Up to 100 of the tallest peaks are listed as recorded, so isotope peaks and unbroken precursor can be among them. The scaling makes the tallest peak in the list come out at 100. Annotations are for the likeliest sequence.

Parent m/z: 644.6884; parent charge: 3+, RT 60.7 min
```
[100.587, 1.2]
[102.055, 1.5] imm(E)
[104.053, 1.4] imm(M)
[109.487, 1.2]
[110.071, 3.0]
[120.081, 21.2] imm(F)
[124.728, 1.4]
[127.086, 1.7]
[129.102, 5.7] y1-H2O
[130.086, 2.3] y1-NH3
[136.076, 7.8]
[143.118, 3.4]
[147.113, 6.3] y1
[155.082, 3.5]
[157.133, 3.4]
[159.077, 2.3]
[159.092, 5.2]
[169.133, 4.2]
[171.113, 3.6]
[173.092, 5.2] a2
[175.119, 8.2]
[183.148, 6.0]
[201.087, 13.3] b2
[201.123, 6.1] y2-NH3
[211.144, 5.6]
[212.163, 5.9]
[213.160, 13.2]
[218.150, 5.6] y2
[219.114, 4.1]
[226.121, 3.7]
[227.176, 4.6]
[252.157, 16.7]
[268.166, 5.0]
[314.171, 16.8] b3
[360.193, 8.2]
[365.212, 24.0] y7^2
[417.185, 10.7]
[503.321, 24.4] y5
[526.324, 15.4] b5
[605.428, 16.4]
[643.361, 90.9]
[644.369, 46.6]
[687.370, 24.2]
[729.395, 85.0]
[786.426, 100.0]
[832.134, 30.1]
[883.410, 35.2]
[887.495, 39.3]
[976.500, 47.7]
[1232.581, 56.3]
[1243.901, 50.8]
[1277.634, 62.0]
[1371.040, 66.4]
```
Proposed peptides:
  AELVLLAMGFTGPEATLAK - 99%
Modified residues: none
Chemical formula: C88H146N20O26S
Share of listed intensity explained: 14%
Backbone bonds with an ion: 7 of 18
Measured neutral mass: 1931.043 Da
Residues the ladder does not order: A1-E2, V4-L5, L6-G12, P13-E14, A15-L17

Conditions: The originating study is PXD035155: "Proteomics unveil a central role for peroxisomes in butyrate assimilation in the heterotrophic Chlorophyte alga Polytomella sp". organism=Polytomella sp. SAG 198.80. Recorded for this sample: strain: SAG 198.80; material: cells; medium: HBP medium with butyrate (1 gC/L); time: exponential growth phase. Cleavage enzyme: trypsin. Data acquired on Q Exactive HF.